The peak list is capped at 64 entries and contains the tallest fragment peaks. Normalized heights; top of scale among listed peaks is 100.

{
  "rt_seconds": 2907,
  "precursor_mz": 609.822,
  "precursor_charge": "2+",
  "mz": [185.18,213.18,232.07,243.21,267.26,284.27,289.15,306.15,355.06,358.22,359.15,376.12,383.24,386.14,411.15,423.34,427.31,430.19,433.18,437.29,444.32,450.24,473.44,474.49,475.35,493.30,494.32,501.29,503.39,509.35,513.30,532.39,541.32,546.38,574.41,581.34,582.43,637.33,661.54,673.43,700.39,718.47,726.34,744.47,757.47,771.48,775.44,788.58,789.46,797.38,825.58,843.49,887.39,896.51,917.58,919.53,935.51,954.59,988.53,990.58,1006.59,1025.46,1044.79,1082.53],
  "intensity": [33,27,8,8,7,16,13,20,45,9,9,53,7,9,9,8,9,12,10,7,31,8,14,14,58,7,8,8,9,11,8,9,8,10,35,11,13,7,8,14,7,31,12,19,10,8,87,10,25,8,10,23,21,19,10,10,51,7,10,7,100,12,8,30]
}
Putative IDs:
  IVAC(+57.02)GGSVVSNR	99%
Mods: carbamidomethylation on C4 | Explained intensity: 57% | Bond coverage: 9 of 11 | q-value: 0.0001 | Stretches of unproven order: I1-V2, N11-R12
Annotated peaks:
185.18  a2
213.18  b2
267.26  b3-NH3
284.27  b3
289.15  y2
358.22  y3-H2O
376.12  y3
444.32  b4
475.35  y4
501.29  b5
574.41  y5
661.54  y6
700.39  y7-H2O
718.47  y7
726.34  b8-H2O
744.47  b8
757.47  y8-H2O
775.44  y8
825.58  b9-H2O
843.49  b9
935.51  y9
988.53  y10-H2O
1006.59  y10

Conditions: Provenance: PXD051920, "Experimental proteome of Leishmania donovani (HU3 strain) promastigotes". Species: Leishmania donovani. Experimental condition: strain: HU3; material: promastigote cells; time: mid-logarithmic growth phase; medium: RPMI with 10% fetal bovine serum and hemin. Protein digestion was performed with trypsin. Recorded on LTQ Orbitrap Velos. Fragments were measured at unit resolution, so match them within 0.5 m/z.